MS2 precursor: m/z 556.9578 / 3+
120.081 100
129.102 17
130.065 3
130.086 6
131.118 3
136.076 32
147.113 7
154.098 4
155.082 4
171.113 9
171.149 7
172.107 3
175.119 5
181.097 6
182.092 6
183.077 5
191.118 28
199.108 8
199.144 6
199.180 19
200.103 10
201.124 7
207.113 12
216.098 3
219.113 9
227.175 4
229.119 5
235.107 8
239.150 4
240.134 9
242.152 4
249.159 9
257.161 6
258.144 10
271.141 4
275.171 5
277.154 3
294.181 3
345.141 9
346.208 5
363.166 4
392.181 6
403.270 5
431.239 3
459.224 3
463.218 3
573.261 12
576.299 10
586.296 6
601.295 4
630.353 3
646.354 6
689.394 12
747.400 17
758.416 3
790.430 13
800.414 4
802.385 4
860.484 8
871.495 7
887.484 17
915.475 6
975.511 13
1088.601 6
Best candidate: FAQAYLDITNEKQK (prob. 0.99)
Modified residues: none | Calculated mass: 1667.8519 Da | Precursor mass error: -0.2 ppm | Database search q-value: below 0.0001 | Protein match: DUF1641 domain-containing protein (BG04_5086, A0A0B6ALY1) | Organism: Priestia megaterium | Stretches of unproven order: F1-A2, Q3-Y5, N10-E11
Marked peaks:
ion	m/z
immonium F	120.081
immonium Y	136.076
a2	191.118
y6	747.400
y1-H2O	129.102
y8	975.511
int. AY-CO	207.113
int. AQ	200.103
y2-NH3	258.144
b2	219.113
int. TNE	345.141
int. YL-CO	249.159
y7	860.484
int. AY	235.107
y1	147.113
int. LD-CO	201.124
int. YLD	392.181
y9	1088.601
y1-NH3	130.086
y2-H2O	257.161
y5	646.354
y2	275.171
y3	403.270
int. LD	229.119
int. AQA	271.141
int. QAY	363.166
int. AYLD	463.218
int. YL	277.154
int. AQ-CO	172.107
int. TN	216.098
Probably mixed in: LLPTLTEAQK (2+, m/z 557.33): b2 227.175, y3 346.208, y5 576.299, y7 790.430, y8 887.484

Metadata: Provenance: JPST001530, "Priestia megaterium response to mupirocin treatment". The analysed material came from Priestia megaterium NBRC 15308 = ATCC 14581. Conditions of this sample: strain: NBRC 15308 (ATCC 14581). Protease for the digest: trypsin. Data acquired on Q Exactive.